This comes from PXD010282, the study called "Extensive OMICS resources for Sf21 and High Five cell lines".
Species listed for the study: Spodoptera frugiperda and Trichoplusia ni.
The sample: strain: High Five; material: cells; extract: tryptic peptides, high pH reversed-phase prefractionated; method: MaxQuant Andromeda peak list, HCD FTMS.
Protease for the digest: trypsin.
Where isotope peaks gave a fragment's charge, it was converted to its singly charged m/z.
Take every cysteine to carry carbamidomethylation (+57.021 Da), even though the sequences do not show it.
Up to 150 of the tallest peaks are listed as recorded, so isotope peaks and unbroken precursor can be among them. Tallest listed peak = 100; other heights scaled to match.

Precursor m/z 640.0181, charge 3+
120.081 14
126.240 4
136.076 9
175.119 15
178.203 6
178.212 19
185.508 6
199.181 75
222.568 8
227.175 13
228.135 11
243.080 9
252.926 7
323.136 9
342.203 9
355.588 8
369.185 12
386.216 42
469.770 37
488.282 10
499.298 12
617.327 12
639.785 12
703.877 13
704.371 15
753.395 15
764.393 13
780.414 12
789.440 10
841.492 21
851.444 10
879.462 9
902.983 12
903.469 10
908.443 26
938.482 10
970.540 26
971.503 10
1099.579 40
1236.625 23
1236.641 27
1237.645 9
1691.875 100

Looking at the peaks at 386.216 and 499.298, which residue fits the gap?
The match is leucine or isoleucine (L/I): gap 113.082, residue mass 113.084.

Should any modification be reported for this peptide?
Yes. On the peptide: deamidation on N3.

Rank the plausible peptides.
{"LLN[+0.9840]AVGLHETQEILPNR": 0.99}

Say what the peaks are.
mz,ion
1691.88,y15
199.18,a2
386.22,y3
1099.58,y9
1236.64,y10
970.54,y8
175.12,y1
703.88,y12++
227.18,b2
499.30,y4
902.98,y16++
780.41,y14-NH3++
369.19,y3-NH3
228.14,int AVG
1237.65,y10 M+1
342.20,b3

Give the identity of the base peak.
The peak at m/z 1691.875 comes from y15, that is, the last 15 residues (NAVGLHETQEILPNR), charge 1+.

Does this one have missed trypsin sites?
No.

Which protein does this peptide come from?
Uncharacterized protein LOC113496197 (LOC113496197, A0A7E5VS14, Trichoplusia ni), residues 105 to 121.